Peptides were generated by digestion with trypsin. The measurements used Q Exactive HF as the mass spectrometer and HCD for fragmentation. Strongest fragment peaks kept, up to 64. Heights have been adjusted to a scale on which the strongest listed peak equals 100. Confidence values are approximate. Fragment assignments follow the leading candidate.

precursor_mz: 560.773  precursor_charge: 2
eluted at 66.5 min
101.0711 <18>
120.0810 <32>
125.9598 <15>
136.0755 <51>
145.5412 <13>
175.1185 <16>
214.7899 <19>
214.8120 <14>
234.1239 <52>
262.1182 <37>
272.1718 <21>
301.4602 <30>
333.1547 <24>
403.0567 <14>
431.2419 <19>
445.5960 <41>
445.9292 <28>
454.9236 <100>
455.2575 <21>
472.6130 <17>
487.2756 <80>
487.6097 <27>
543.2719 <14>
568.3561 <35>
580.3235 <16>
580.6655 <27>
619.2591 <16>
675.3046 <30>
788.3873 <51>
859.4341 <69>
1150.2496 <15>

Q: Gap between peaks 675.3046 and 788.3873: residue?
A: The gap comes to 113.0827. The residue that fits is leucine or isoleucine (L/I), residue mass 113.0841.

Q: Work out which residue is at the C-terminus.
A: Arginine (R).

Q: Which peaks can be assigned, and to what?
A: 101.0711 (imm. Q), 120.0810 (imm. F), 175.1185 (y1), 234.1239 (a2), 262.1182 (b2), 333.1547 (b3), 675.3046 (y6), 788.3873 (y7)

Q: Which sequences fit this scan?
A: {"NFALDEAGQR": "99%"}

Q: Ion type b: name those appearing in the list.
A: b2 and b3.